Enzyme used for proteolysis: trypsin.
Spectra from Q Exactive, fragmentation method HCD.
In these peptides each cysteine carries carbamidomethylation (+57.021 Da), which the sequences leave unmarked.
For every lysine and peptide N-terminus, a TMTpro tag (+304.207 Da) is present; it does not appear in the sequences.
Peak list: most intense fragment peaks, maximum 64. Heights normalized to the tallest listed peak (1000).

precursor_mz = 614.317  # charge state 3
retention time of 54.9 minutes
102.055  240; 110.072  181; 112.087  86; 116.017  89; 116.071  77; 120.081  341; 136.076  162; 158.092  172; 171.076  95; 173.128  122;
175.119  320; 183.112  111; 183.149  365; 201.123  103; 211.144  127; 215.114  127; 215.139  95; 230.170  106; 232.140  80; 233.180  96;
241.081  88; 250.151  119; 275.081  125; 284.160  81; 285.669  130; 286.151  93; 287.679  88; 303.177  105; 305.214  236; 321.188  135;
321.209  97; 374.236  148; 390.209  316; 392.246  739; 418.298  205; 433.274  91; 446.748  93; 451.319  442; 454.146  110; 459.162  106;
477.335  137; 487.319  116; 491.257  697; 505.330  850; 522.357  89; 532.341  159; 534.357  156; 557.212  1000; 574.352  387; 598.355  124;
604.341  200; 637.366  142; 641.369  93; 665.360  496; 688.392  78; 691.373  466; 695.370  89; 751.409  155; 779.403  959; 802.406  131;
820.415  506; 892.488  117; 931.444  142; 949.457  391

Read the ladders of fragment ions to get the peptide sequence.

Precursor m/z 614.317, charge 3+, neutral mass 1839.929 Da.

y-ion ladder, read starting at the C-terminus, from H2O plus a proton (19.018):
y1 175.119: +156.101 = R
y2 232.140: +57.021 = G
y3 303.177: +71.037 = A
y4 390.209: +87.032 = S
y5 491.257: +101.048 = T
y6 604.341: +113.084 = L/I
y7 691.373: +87.032 = S
y8 820.415: +129.042 = E
y9 949.457: +129.042 = E
MH+ exceeds the last y ion by 891.48, corresponding to an unread stretch

b series, N-terminal end first, starting from the mass of a proton (1.007):
b1 392.246: +391.239 = S with the terminal +304.21
b2 505.330: +113.084 = L/I
b3 665.360: +160.030 = C(+57.02)
b4 779.403: +114.043 = N
b5 892.488: +113.085 = L/I

Answer: the peptide is SLCNLEESITSAGR, with calculated mass 1839.932 Da. Caveat: nothing in these steps tells L from I.

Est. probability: 0.99
Marked peaks:
779.40	b4
505.33	b2
392.25	b1
491.26	y5
820.42	y8
665.36	b3
691.37	y7
949.46	y9
175.12	y1
390.21	y4
102.06	imm E
305.21	intact tag
604.34	y6
158.09	y1-NH3
751.41	a4
637.37	a3
931.44	y9-H2O
477.34	a2
802.41	y8-H2O
215.11	y2-NH3
275.08	int(CN)
173.13	int(SI-CO)
892.49	b5
487.32	b2-H2O
183.11	int(SI-H2O)
303.18	y3
201.12	int(SI)
215.14	int(IT)
286.15	y3-NH3
112.09	imm R-NH3
232.14	y2